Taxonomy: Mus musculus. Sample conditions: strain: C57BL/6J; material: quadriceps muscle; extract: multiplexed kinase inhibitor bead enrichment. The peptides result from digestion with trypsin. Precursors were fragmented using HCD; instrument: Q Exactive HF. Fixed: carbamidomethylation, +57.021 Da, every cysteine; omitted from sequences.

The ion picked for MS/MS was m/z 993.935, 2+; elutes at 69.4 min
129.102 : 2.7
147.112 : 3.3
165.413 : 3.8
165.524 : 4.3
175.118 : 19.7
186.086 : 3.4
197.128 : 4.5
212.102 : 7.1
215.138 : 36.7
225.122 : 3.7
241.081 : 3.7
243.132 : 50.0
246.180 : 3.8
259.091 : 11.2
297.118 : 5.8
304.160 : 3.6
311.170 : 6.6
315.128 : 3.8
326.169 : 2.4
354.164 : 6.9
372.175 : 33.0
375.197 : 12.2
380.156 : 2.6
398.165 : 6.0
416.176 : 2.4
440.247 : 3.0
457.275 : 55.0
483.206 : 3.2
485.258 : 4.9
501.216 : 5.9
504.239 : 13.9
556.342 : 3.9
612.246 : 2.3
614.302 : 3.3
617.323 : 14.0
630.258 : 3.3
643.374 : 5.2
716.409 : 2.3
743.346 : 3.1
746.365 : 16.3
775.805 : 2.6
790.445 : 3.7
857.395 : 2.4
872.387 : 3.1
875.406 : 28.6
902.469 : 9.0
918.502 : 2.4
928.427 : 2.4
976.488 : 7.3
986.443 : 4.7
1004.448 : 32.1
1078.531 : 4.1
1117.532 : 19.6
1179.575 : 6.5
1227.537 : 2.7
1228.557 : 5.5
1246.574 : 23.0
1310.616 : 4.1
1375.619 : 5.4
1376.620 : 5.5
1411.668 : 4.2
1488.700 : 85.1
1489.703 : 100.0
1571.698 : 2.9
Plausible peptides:
* EGQTCTMTCQFSVPNVK: firm, 99%
Molecular formula: C81H131N23O29S3; Calculated mass: 1985.8645 Da; Intensity explained: 16%; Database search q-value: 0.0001; Protein match: Titin (Ttn, A2ASS6); Protein's organism: Mus musculus
Annotation: 457.275 y4, 1179.575 y10, 398.165 b4-H2O, 297.118 b3-H2O, 643.374 y6, 1411.668 y12, 1310.616 y11, 1078.531 y9, 556.342 y5, 315.128 b3, 246.180 y2, 790.445 y7, 147.112 y1, 440.247 y4-NH3, 1571.698 y13, 129.102 y1-H2O, 918.502 y8, 416.176 b4